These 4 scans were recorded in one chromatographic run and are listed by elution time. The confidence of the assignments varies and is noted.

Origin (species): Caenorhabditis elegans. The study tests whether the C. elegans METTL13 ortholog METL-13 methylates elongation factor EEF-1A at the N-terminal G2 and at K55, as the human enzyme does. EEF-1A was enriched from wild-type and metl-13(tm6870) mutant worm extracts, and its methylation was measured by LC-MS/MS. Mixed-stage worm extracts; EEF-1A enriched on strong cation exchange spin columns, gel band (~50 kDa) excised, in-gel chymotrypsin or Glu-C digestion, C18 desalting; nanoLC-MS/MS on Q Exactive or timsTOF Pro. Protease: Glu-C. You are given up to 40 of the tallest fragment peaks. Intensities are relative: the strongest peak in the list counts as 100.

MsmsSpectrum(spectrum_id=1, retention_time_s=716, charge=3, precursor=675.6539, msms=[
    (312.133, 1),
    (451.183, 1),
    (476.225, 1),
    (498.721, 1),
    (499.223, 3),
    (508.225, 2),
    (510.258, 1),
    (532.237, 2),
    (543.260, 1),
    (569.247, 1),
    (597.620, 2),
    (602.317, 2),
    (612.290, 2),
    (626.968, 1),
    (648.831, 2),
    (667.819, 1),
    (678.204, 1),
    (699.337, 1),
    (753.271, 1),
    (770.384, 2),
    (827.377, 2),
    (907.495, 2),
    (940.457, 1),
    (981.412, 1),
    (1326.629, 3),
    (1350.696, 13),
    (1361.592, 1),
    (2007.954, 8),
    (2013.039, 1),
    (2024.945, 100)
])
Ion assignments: {"612.29": "y_5", "827.38": "y_7 +QS", "940.46": "y_8 +L", "648.83": "y_12^2+", "597.62": "y_16^3+", "543.26": "b_10^2+", "1326.63": "b_12 +LQ", "498.72": "b_9-H2O^2+", "499.22": "b_9-NH3^2+", "2024.95": "p"}
Possible identities:
#1 FSDHNQATLALQSHNGRE (confidence 90%)
Share of listed intensity explained: 72%
Cleavages seen: 6 of 17
Observed mass: 2023.940 Da
Order taken from the database: F1-S2, D3-Q6, A7-A10, H14-E18

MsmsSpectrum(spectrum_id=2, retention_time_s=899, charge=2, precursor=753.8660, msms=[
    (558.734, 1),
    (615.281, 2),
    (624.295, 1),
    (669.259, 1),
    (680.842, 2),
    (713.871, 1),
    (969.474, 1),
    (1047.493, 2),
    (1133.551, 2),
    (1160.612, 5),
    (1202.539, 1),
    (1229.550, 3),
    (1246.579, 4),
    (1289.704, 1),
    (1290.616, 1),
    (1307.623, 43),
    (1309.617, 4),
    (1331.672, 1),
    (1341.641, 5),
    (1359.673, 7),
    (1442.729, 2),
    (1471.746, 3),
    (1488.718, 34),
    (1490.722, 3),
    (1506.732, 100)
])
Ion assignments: {"1307.62": "y_12", "1246.58": "b_12", "1359.67": "b_13 +L", "1290.62": "y_12-NH3", "680.84": "y_13-H2O^2+", "669.26": "b_7-NH3", "558.73": "b_11-NH3^2+", "1229.55": "b_12-NH3", "615.28": "b_12-NH3^2+", "1341.64": "b_13-H2O", "1506.73": "p"}
Possible identities:
#1 QAPGNAM(ox)MTSKLLE (confidence 50%)
#2 QAPGNAMM(ox)TSKLLE (confidence 5%)
The doubt is over which residue is modified.
Observed mass: 1505.717 Da

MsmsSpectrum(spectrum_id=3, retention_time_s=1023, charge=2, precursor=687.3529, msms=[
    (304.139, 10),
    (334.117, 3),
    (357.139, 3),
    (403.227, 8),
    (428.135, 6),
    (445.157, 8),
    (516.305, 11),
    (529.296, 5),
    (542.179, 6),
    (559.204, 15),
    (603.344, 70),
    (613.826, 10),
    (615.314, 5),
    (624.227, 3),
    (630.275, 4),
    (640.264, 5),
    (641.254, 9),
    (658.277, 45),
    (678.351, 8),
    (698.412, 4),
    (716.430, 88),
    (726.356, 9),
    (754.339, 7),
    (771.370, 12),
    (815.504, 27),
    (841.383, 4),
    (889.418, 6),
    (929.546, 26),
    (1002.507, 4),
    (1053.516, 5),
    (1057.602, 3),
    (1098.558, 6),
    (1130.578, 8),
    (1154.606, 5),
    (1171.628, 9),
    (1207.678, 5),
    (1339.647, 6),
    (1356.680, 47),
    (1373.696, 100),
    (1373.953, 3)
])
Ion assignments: {"403.23": "y_3 +VRE", "516.31": "y_4 +L", "603.34": "y_5 +S", "716.43": "y_6 +I", "815.50": "y_7 +V", "929.55": "y_8 +N", "1057.60": "y_9 +Q", "529.30": "y_9^2+", "1171.63": "y_10 +N", "559.20": "b_5", "658.28": "b_6 +V", "771.37": "b_7 +I", "613.83": "b_11^2+", "698.41": "y_6-H2O", "1154.61": "y_10-NH3", "428.14": "b_4-NH3", "542.18": "b_5-NH3", "640.26": "b_6-H2O", "641.25": "b_6-NH3", "754.34": "b_7-NH3", "841.38": "b_8-NH3", "1053.52": "b_10-NH3", "678.35": "p-H2O^2+", "1373.70": "p"}
Possible identities:
#1 DSNQNVISLVRE (confidence 99%)
Share of listed intensity explained: 79%
Cleavages seen: 9 of 11
Observed mass: 1372.691 Da
Order taken from the database: D1-S2, V10-R11

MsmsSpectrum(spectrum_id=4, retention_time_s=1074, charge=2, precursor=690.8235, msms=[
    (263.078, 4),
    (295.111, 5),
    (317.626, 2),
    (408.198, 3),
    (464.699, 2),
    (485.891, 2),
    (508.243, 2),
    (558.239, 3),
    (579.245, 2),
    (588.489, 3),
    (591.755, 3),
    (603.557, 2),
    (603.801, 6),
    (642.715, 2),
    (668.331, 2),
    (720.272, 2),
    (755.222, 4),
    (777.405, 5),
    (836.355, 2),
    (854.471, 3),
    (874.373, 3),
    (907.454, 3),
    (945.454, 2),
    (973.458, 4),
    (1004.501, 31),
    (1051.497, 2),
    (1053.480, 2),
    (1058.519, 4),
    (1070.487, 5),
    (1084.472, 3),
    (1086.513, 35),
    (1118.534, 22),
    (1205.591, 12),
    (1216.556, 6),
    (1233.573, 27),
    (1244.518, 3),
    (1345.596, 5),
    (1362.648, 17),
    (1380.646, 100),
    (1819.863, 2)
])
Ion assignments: {"907.45": "y_7", "1004.50": "y_8 +P", "1118.53": "y_9 +N", "874.37": "b_7", "1086.51": "b_9 +VL", "1233.57": "b_10 +F", "1216.56": "b_10-NH3", "1058.52": "a_9", "1205.59": "a_10"}
Possible identities:
#1 FDNPEDRVLFE (confidence 99%)
Share of listed intensity explained: 41%
Cleavages seen: 6 of 10
Observed mass: 1379.632 Da
Order taken from the database: F1-D2, E5-R7, V8-L9